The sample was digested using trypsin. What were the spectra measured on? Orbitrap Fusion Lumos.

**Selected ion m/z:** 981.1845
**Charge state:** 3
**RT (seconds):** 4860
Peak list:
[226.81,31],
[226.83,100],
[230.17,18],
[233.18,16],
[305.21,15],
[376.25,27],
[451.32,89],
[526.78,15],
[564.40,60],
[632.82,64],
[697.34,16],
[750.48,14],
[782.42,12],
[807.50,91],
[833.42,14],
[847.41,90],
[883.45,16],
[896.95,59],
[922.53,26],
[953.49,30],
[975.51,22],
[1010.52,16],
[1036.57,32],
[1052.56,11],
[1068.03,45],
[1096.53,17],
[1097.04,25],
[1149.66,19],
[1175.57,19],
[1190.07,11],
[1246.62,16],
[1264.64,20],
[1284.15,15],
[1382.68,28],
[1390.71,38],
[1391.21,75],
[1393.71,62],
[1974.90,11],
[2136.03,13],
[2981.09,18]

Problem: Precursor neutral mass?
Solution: That works out to 2940.532 Da: (m/z − 1.00728) × 3.

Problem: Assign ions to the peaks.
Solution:
y1 +K(+304.21) 451.32
y2 +L 564.40
y3 +W 750.48
y4 +G 807.50
y5 +D 922.53
y6 +N 1036.57
y7 +L 1149.66
b1 +(+304.21)-A 376.25
b4 +GYW 782.42
b6 +NR 1052.56
b6 2+ 526.78
b8 +PD 1264.64
b8 2+ 632.82
b9 2+ +E 697.34
b12 2+ +TAQ 847.41
b13 2+ +V 896.95
b14 2+ +L 953.49
b15 2+ +N 1010.52
b16 2+ +D 1068.03
b17 2+ +G 1096.53
b8-H2O 1246.62
prec-NH3 3+ 975.51
intact tag 305.21
b17 2+ 13C 1097.04

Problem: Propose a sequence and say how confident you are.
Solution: (+304.21)-AGYWNRPDETAQVLNDGWLK(+304.21) (prob. 99%)

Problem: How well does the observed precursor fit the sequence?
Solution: From the calculated m/z, 981.1866, an error of -2.1 ppm follows.

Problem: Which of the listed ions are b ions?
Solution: b1, b4, b6, b8, b9, b12, b13, b14, b15, b16 and b17.

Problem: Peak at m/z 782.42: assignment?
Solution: It is b4 at m/z 782.42: the first 4 residues (AGYW), charge 1+.